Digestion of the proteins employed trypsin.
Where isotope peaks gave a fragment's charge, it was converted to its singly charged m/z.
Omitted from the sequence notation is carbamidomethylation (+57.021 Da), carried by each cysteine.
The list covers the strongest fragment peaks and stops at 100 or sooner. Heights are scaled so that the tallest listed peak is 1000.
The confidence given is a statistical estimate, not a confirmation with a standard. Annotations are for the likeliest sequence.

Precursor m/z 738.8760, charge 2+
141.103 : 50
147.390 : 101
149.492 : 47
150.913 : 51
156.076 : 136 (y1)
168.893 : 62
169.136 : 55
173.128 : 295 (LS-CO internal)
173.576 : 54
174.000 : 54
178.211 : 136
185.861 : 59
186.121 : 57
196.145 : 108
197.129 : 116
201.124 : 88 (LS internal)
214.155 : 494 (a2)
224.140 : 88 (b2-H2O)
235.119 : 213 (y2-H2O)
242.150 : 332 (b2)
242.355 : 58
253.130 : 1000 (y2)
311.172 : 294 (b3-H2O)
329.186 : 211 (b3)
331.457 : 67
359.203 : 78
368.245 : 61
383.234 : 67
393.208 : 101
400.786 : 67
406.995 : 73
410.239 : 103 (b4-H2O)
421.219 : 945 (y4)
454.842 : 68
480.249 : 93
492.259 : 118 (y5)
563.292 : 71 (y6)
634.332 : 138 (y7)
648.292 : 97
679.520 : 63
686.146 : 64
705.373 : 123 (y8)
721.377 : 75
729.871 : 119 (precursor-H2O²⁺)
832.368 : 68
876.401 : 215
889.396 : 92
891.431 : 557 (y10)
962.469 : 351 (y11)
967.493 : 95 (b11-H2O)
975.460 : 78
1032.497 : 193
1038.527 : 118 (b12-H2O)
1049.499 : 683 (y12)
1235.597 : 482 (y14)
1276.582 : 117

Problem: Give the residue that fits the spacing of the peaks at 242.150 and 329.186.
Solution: Measured gap 87.036 versus residue mass 87.032: a match to serine (S).

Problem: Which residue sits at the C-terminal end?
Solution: That is histidine (H).

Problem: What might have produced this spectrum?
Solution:
#1 QLSVSAGEAAAAPAPH (confidence 0.99)

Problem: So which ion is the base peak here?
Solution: For m/z 253.130, the assignment is y2: the last 2 residues (PH), charge 1+.